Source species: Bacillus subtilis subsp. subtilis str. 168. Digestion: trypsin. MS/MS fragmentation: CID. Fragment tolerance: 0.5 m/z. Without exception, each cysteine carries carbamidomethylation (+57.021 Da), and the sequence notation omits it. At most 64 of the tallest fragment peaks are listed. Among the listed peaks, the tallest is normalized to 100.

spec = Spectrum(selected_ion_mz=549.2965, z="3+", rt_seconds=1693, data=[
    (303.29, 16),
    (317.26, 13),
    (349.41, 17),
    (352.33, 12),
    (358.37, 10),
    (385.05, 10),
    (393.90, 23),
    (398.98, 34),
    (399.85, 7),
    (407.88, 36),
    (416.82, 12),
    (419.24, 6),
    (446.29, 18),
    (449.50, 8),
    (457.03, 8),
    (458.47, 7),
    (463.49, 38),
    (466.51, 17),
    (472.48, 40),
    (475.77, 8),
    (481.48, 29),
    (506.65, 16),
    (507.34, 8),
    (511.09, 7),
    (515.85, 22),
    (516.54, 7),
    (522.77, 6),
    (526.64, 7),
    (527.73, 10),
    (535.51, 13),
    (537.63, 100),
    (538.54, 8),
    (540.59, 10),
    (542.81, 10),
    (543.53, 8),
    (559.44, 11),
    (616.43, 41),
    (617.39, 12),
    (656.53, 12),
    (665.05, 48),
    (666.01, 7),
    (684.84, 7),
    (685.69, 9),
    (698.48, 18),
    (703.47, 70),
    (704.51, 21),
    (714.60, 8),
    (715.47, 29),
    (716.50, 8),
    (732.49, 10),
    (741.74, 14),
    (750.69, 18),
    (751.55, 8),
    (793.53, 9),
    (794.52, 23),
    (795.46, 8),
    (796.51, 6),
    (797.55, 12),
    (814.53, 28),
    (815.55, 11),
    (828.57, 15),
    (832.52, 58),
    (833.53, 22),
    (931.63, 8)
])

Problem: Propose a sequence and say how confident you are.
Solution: QTRSELVESGIEGLK [high]

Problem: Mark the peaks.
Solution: 317.26 [y3]; 352.33 [y7(2+)]; 358.37 [b6(2+) or a3]; 398.98 [b7-H2O(2+)]; 407.88 [b7(2+)]; 416.82 [y8(2+)]; 446.29 [y4]; 463.49 [b8-H2O(2+)]; 466.51 [y9(2+)]; 472.48 [b8(2+)]; 515.85 [b9(2+)]; 522.77 [y10(2+)]; 535.51 [b10-H2O(2+)]; 543.53 [prec-H2O(3+)]; 559.44 [y5]; 616.43 [y6]; 617.39 [y6 isotope]; 656.53 [b12-H2O(2+)]; 703.47 [y7]; 704.51 [y7 isotope]; 715.47 [b6]; 716.50 [b6 isotope]; 750.69 [b14(2+) or y14-H2O(2+)]; 814.53 [b7]; 815.55 [b7 isotope]; 832.52 [y8]; 833.53 [y8 isotope]; 931.63 [y9]